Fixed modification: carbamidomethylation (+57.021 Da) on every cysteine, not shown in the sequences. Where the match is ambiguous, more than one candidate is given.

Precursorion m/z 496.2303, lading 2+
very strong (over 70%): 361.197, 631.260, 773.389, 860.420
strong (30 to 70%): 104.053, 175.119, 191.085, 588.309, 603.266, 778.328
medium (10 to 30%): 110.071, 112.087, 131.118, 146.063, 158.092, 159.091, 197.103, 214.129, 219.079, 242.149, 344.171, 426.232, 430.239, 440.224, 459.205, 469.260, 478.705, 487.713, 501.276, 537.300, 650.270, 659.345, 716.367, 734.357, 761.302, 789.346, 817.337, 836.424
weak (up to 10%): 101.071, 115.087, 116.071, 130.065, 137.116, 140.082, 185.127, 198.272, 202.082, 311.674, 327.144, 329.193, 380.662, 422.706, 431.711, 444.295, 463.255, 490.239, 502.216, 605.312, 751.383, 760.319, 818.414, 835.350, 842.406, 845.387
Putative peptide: MSGGASATGPR - probable, 90%
Molecular formula: C38H66N14O15S
Monoisotopic mass: 990.4553 Da
Matched intensity: 41%
Protein's organism: Homo sapiens
Precursor neutral mass: 990.446 Da
Fragment ions:
| m/z | ion |
|---|---|
| 175.119 | y1 |
| 329.193 | y3 |
| 430.239 | y4 |
| 501.276 | y5 |
| 588.309 | y6 |
| 659.345 | y7 |
| 716.367 | y8 |
| 773.389 | y9 |
| 860.420 | y10 |
| 219.079 | b2 |
| 158.092 | y1-17 |
| 842.406 | y10-18 |
| 191.085 | a2 |
| 202.082 | internal SGG |
| 104.053 | immonium M |
| 112.087 | immonium R-17 |
Another precursor seems to contribute: GRQCEWR [z=2] - b2 214.129, y2 361.197, y3 490.239, b4 502.216, b5 631.260, y4 650.270, y5 778.328, b6 817.337

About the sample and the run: The sample was sourced from Homo sapiens. Experimental condition: strain: HEK293; material: cells; extract: total proteome; method: SILAC labelling; fraction: 02. Digestion was done with trypsin. Fragmentation by HCD.